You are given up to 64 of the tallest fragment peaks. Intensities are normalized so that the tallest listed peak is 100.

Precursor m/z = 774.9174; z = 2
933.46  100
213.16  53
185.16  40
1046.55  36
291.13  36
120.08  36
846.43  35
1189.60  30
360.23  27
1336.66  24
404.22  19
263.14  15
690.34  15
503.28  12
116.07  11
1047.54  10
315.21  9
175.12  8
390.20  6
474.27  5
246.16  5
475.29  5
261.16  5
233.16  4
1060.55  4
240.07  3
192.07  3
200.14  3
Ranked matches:
#1 VLFE(me)ISGVSEEVAR [0.90]
Mods: methylation on E4; Mass error: +0.5 ppm; Share of listed intensity explained: 90%; Cleavages seen: 9 of 13; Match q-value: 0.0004; Protein: Large ribosomal subunit protein uL16 (rplP, P14577); Position in protein: 102-115; Precursor neutral mass: 1547.820 Da; Order not fixed by the main ion series: V1-L2, G7-V8, S9-E10, E11-V12
Assigned peaks:
| m/z | ion |
|---|---|
| 120.08 | immonium F |
| 175.12 | y_1 |
| 185.16 | a_2 |
| 213.16 | b_2 |
| 246.16 | y_2 |
| 263.14 | int FE(me)-CO |
| 291.13 | int FE(me) |
| 360.23 | b_3 |
| 404.22 | int LFE(me) |
| 474.27 | y_4 |
| 475.29 | a_4 |
| 503.28 | b_4 |
| 690.34 | y_6 |
| 846.43 | y_8 |
| 933.46 | y_9 |
| 1046.55 | y_10 |
| 1189.60 | y_11 |
| 1336.66 | y_12 |

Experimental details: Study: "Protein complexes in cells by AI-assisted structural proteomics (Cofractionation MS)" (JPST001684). The sample analysed here came from Bacillus subtilis subsp. subtilis str. 168. Digestion enzyme: trypsin. The instrument used was Q Exactive.